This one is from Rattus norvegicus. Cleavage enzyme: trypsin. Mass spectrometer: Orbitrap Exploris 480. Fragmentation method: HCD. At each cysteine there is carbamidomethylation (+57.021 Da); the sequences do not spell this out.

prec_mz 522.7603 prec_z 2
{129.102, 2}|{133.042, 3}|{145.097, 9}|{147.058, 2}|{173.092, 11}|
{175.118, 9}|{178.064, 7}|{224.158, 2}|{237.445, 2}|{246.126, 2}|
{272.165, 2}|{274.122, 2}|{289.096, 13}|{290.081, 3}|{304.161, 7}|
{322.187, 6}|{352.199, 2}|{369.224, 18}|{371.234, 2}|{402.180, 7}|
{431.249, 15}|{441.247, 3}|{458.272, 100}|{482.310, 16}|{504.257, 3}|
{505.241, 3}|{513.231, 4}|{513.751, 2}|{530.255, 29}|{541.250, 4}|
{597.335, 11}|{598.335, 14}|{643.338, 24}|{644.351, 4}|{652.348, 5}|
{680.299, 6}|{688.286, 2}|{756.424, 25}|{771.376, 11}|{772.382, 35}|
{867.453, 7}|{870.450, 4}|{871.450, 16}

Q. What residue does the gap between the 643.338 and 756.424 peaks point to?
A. Spacing 113.086 -> leucine or isoleucine (L/I), residue mass 113.084.

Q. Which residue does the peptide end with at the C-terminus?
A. Arginine, R.

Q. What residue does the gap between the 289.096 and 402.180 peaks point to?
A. The gap amounts to 113.084; the matching residue is leucine or isoleucine (L/I) at residue mass 113.084.

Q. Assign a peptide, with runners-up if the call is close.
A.
1. CQILPEER [99%]

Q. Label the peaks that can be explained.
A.
mz,ion
133.042,a_1+
175.118,y_1+
289.096,b_2+
304.161,y_2+
402.180,b_3+
513.231,y_4-NH3+
513.751,precursor-H2O++
530.255,y_4+
643.338,y_5+
756.424,y_6+
867.453,y_7-NH3+

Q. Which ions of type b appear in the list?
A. b2 and b3.

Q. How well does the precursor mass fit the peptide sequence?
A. By calculation the m/z is 522.7608, which means an error of -0.9 ppm.